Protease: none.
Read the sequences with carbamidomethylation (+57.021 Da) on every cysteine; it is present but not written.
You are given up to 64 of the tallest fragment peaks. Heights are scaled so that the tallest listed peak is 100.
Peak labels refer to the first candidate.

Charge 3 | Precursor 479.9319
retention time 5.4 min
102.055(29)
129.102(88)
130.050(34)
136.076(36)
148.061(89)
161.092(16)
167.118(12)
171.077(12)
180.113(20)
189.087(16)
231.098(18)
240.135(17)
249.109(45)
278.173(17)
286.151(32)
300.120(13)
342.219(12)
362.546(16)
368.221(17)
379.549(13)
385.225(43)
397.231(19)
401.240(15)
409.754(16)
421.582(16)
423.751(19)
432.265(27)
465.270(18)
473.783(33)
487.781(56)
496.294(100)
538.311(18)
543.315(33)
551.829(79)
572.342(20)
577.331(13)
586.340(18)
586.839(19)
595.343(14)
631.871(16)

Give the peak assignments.
ion	m/z
imm(E)	102.06
y1-H2O	130.05
imm(Y)	136.08
y1	148.06
ST-CO internal	161.09
ST-H2O internal	171.08
ST internal	189.09
y2-H2O	231.10
y2	249.11
b4++	278.17
b2	286.15
b5++	342.22
b6++	423.75
b7++	487.78
b4-NH3	538.31
b8-NH3++	543.32
b8++	551.83
b9-H2O++	586.34
b9-H2O++ iso1	586.84
b9++	595.34

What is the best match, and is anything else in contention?
REIRKYQKSTE, very high

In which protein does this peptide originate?
Histone H3.3 (P69244, Medicago sativa), residues 50 to 60 (other genes whose proteins hold it: 12).

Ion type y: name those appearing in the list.
y1 and y2.

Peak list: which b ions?
b2, b4, b5, b6, b7, b8 and b9.

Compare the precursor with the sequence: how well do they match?
Theoretical m/z = 479.9318, thus error = +0.2 ppm.